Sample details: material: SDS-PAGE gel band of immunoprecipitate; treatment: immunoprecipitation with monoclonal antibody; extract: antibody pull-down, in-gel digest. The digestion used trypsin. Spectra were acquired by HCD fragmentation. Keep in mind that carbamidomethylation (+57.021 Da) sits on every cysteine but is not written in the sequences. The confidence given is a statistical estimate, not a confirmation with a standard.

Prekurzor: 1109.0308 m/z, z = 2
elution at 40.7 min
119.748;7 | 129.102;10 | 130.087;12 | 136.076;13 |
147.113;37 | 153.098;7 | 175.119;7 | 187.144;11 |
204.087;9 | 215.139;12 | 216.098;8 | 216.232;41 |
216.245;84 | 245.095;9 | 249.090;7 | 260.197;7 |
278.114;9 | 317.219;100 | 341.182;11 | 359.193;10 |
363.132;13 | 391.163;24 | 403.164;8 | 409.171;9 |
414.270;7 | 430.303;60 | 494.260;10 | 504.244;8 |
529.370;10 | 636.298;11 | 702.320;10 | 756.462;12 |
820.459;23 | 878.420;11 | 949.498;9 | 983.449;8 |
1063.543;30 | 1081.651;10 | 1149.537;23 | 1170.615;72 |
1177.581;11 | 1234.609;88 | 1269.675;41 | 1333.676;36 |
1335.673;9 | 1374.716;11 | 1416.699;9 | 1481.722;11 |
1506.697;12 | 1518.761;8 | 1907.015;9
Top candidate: LTGSYNTM[Oxidation]VGNNEGSM[Oxidation]VLGLK
Confidence: good
Close rivals: LTGSYNTM[Oxidation]VGNNEGSM[Oxidation]VLGIK [speculative]
The I/L forms fit the peaks equally well.
Molecular formula: C92H153N25O34S2 | Calculated mass: 2216.0453 Da | Error: +0.8 ppm | Matched intensity: 69% | Cleavages seen: 14 of 20 | Observed mass: 2216.047 Da | Stretches of unproven order: L1-T2, G3-S4, Y5-N6, T7-M8, G14-M16
Peak labels for the first candidate: 147.113 y_1 | 260.197 y_2 | 317.219 y_3 | 430.303 y_4 | 529.370 y_5 | 820.459 y_8 | 949.498 y_9 | 1063.543 y_10 | 1177.581 y_11 | 1234.609 y_12 | 1333.676 y_13 | 215.139 b_2 | 359.193 b_4 | 636.298 b_6 | 983.449 b_9 | 129.102 y_1-H2O | 130.087 y_1-NH3 | 756.462 y_8-CH4SO | 1170.615 y_12-CH4SO | 1269.675 y_13-CH4SO | 341.182 b_4-H2O | 504.244 b_5-H2O | 187.144 a_2 | 216.098 internal NT | 249.090 internal TM[Oxidation] | 278.114 internal YN | 363.132 internal NTM[Oxidation] | 391.163 internal GSM[Oxidation]V | 409.171 internal TGSY | 136.076 Y immonium